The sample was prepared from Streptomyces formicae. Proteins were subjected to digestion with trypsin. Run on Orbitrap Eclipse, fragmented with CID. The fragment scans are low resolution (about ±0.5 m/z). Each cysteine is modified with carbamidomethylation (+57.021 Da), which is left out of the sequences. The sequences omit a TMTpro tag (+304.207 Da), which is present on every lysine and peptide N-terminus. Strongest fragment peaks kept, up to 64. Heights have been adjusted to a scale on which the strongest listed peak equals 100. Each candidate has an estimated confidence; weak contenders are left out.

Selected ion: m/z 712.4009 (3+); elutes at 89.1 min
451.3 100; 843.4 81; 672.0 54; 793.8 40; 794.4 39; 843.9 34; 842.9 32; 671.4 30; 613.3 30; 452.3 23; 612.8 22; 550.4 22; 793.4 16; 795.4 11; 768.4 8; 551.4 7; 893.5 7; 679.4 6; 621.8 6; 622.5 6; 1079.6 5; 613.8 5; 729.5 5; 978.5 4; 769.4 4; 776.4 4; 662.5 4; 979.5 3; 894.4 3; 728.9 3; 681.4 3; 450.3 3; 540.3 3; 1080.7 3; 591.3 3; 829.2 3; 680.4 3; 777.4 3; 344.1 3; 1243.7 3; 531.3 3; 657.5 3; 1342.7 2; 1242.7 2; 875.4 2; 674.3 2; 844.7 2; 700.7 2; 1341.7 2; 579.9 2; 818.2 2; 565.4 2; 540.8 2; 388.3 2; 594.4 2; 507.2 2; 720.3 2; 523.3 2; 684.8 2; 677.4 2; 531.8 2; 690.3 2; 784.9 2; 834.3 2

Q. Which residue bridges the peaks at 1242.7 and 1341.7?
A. It works out to 99.0, which fits valine (V) (residue mass 99.1).

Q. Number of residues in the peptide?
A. A total of 14 residues.

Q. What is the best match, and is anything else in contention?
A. FAASSPLTYVDEVK
How sure: 0.99

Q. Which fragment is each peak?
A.
451.3 → y1+
550.4 → y2+
679.4 → y3+
794.4 → y4+
893.5 → y5+
523.3 → b2+
681.4 → b4+
768.4 → b5+
978.5 → b7+
1079.6 → b8+
540.3 → b8++
1242.7 → b9+
621.8 → b9++
1341.7 → b10+
671.4 → b10++
728.9 → b11++
793.8 → b12++
843.4 → b13++
776.4 → y4-H2O+
875.4 → y5-H2O+
531.3 → b8-H2O++
612.8 → b9-H2O++
551.4 → y2+ 13C
680.4 → y3+ 13C
769.4 → b5+ 13C
795.4 → y4+ 13C
894.4 → y5+ 13C
979.5 → b7+ 13C
1080.7 → b8+ 13C

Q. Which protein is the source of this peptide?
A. Putative peptidase (KY5_4292c, A0A291QBY5), residues 534 to 547.

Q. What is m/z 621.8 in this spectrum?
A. m/z 621.8 is labelled b9++, which refers to the first 9 residues (FAASSPLTY), charge 2+.